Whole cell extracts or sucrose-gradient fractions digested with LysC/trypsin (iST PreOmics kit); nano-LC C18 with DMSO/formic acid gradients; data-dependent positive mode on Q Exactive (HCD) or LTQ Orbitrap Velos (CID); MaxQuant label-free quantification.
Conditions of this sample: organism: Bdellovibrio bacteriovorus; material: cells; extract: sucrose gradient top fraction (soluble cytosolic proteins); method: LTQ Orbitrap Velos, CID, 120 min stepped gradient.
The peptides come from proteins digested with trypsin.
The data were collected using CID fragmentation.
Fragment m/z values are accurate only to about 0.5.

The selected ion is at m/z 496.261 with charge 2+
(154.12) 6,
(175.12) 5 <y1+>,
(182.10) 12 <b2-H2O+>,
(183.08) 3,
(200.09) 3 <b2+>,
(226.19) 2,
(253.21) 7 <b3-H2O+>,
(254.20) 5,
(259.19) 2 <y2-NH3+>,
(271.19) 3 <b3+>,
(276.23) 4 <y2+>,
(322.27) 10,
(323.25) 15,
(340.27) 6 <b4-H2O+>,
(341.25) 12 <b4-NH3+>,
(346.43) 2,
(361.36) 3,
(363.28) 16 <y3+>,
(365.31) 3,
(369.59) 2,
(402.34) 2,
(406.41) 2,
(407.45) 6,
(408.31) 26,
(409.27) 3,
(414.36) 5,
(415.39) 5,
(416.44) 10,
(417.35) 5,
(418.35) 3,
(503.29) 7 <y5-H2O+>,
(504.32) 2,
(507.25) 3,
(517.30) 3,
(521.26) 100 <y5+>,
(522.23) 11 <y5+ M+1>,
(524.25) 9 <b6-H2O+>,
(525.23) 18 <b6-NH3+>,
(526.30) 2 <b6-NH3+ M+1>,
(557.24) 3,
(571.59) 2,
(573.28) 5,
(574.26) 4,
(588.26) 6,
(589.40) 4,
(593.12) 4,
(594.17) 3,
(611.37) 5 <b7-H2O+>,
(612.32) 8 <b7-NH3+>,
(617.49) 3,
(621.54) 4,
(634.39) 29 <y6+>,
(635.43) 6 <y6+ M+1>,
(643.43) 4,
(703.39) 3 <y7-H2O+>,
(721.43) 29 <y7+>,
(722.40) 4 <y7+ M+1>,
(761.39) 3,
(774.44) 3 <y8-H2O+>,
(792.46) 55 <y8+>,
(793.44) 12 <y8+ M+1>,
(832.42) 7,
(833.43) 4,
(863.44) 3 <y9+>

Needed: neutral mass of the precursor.
Mass (neutral) 990.507 Da, computed as (m/z − 1.00728) × 2.

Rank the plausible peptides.
QAASLASSTR - 0.99

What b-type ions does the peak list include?
b2 and b3.

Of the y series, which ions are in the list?
y1, y2, y3, y5, y6, y7, y8 and y9.